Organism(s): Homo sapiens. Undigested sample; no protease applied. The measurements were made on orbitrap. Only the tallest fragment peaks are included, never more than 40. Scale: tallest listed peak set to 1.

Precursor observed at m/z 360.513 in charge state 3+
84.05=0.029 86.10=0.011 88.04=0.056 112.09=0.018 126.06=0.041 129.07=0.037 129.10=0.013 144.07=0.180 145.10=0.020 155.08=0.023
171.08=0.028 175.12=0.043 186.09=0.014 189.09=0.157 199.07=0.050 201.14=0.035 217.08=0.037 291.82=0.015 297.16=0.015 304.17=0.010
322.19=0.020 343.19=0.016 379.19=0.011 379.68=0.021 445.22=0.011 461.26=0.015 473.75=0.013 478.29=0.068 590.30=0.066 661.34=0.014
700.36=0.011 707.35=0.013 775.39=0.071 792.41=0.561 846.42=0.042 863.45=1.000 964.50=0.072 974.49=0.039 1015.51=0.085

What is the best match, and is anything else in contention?
DTAGQERFR 0.99

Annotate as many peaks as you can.
863.45	y(7)
792.41	y(6)
189.09	a(2)
964.50	y(8)
775.39	y(6)-NH3
478.29	y(3)
590.30	y(4)-NH3
88.04	a(1)
199.07	b(2)-H2O
175.12	y(1)
846.42	y(7)-NH3
217.08	b(2)
129.07	internal AG
84.05	imm(E-H2O)
322.19	y(2)
112.09	imm(R-NH3)
461.26	y(3)-NH3
186.09	internal GQ
473.75	y(8)-H2O²⁺
304.17	y(4)²⁺

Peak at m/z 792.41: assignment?
Ion: y(6). m/z: 792.41. Corresponds to the last 6 residues (GQERFR), charge 1+.